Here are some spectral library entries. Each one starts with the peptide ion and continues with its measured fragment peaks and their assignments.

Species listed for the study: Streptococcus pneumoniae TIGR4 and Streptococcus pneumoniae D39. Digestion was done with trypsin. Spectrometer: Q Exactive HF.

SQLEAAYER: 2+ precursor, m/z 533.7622
76.3562	5	?
84.0810	6	?
86.0974	15	immonium L/I
96.9690	5	?
105.0664	56	?
129.1019	6	?
136.0760	8	immonium Y
175.1182	24	y1
181.0602	21	?
199.0728	12	b2-17
215.1361	8	?
216.0970	100	b2
221.1876	9	?
225.0472	6	?
243.1347	6	int. LE
262.8956	5	?
329.1818	7	b3
467.2247	9	y3
538.2629	15	y4
609.2999	44	y5
738.3428	30	y6
739.3260	11	?
851.4314	33	y7
How sure: 99%

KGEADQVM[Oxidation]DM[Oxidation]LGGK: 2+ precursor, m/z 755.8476
129.1029	100	y1-18
147.1125	31	y1
158.5616	15	?
163.3637	14	?
169.0990	16	b2-17
204.1350	42	y2
221.3380	29	?
238.2821	16	?
248.4709	16	?
261.1566	70	y3
315.1727	23	?
374.2437	33	y4
457.2772	22	y5-64
501.2307	25	b5
629.2905	19	b6
683.3373	24	?
691.8508	67	?
692.3417	29	?
700.3641	30	?
719.3481	23	?
723.8403	73	?
747.3576	19	?
783.3500	22	y7
926.3969	18	?
1320.5865	20	?
How sure: 99%